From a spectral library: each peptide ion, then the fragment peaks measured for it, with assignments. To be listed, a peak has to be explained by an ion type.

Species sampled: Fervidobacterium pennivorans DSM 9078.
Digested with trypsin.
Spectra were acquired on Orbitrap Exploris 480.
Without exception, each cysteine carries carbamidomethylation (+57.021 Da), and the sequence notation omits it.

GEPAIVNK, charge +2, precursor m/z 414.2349
129.102/100% [y1-H2O]
130.086/26% [y1-NH3]
147.113/41% [y1]
159.076/66% [a2]
187.071/33% [b2]
244.130/9% [y2-NH3]
261.157/22% [y2]
282.181/26% [internal-PAI]
321.204/66% [y6++]
360.224/19% [y3]
381.249/9% [internal-PAIV]
473.309/23% [y4]
544.349/29% [y5]
641.400/41% [y6]
664.328/8% [b7-NH3]
Match probability: 99%

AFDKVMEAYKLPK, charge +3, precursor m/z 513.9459
120.081/94% [F immonium]
129.102/100% [y1-H2O]
130.086/15% [y1-NH3]
136.076/32% [Y immonium]
147.113/24% [y1]
183.150/4% [internal-LP-CO]
191.118/60% [a2]
211.145/5% [internal-LP]
219.113/12% [b2]
226.154/13% [y2-H2O]
235.107/4% [internal-AY]
244.130/18% [internal-DK]
244.166/56% [y2]
292.167/6% [internal-YK]
343.196/9% [internal-DKV]
357.251/11% [y3]
363.204/5% [internal-AYK]
476.289/9% [internal-AYKL]
485.346/13% [y4]
490.266/16% [y8++]
543.292/4% [b5-H2O]
561.303/13% [b5]
603.850/6% [y10++]
648.408/11% [y5]
661.366/11% [y11++]
719.453/12% [y6]
734.900/4% [y12++]
821.391/5% [b7]
848.487/11% [y7]
892.426/4% [b8]
979.531/21% [y8]
1078.591/13% [y9]
Match probability: 99%

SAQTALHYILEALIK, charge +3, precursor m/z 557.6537
129.102/23% [y1-H2O]
130.086/15% [y1-NH3]
131.081/100% [a2]
136.076/13% [Y immonium]
147.113/33% [y1]
159.076/37% [b2]
185.127/4% [internal-AL]
230.115/6% [internal-QT]
251.151/6% [internal-LH]
260.196/13% [y2]
314.169/8% [internal-LEA]
444.320/10% [y4]
493.260/6% [b9++]
550.328/17% [y9++]
573.361/7% [y5]
606.867/5% [y10++]
686.445/15% [y6]
692.915/8% [y12++]
748.432/13% [y13-NH3++]
748.926/19% [y13-NH3++ 13C]
756.938/6% [y13++]
792.455/5% [y14++]
799.525/13% [y7]
872.415/10% [b8]
962.588/20% [y8]
1099.644/11% [y9]
Match probability: 99%

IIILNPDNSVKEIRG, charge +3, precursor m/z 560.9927
199.180/100% [a2]
200.139/2% [internal-LN-CO]
212.102/3% [internal-NP]
213.087/5% [internal-PD]
227.175/68% [b2]
228.135/9% [internal-LN]
232.140/4% [y2]
327.129/5% [internal-NPD]
340.258/7% [b3]
341.217/8% [internal-ILN]
345.224/14% [y3]
414.162/2% [internal-PDNS]
451.755/8% [y8++]
474.264/7% [y4]
509.269/5% [y9++]
548.787/4% [y10-H2O++]
549.287/7% [y10-NH3++]
557.795/74% [y10++]
602.361/10% [y5]
605.814/3% [y11-H2O++]
606.306/9% [y11-NH3++]
614.816/36% [y11++]
671.358/12% [y12++]
701.429/6% [y6]
727.899/11% [y13++]
788.462/8% [y7]
885.481/3% [y8-NH3]
902.503/16% [y8]
1017.533/9% [y9]
1097.559/3% [y10-NH3]
1114.583/48% [y10]
1211.610/2% [y11-NH3]
1228.628/13% [y11]
1341.715/2% [y12]
Match probability: 99%

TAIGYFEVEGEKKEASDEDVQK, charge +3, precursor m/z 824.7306
120.081/14% [F immonium]
129.102/26% [y1-H2O]
130.086/5% [y1-NH3]
136.076/28% [Y immonium]
145.097/89% [a2]
147.113/13% [y1]
171.112/5% [internal-IG]
173.092/100% [b2]
193.097/7% [internal-GY-CO]
221.091/5% [internal-GY]
228.134/4% [internal-VQ]
257.161/12% [y2-H2O]
258.143/16% [y2-NH3]
275.171/18% [y2]
277.118/13% [internal-FE]
286.176/11% [b3]
334.176/7% [internal-IGY]
343.198/10% [b4]
368.159/9% [internal-GYF]
374.239/19% [y3]
376.186/5% [internal-FEV]
489.266/9% [y4]
497.201/11% [internal-GYFE]
618.309/13% [y5]
638.821/6% [y11++]
731.852/10% [y13++]
733.334/5% [y6]
767.369/6% [y20+++]
796.372/13% [y14++]
820.367/11% [y7]
845.909/19% [y15++]
891.404/14% [y8]
901.435/6% [y16-H2O++]
910.430/26% [y16++]
975.456/4% [y17-NH3++]
983.964/52% [y17++]
1002.444/6% [y9-H2O]
1020.444/17% [y9]
1065.502/22% [y18++]
1085.504/12% [y19-NH3++]
1094.013/99% [y19++]
1142.040/6% [y20-NH3++]
1148.541/17% [y10]
1150.553/35% [y20++]
1276.641/10% [y11]
1462.703/15% [y13]
1591.746/9% [y14]
Match probability: 99%

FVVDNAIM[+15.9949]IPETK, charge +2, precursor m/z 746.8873
120.081/87% [F immonium]
129.102/60% [y1-H2O]
147.113/19% [y1]
219.149/100% [a2]
247.144/63% [b2]
248.162/21% [y2]
474.256/86% [y4]
587.345/12% [y5]
734.375/20% [y6]
847.455/18% [y7]
918.496/11% [y8]
1147.564/22% [y10]
1182.635/14% [y11-CH4SO]
1246.635/19% [y11]
Match probability: 99%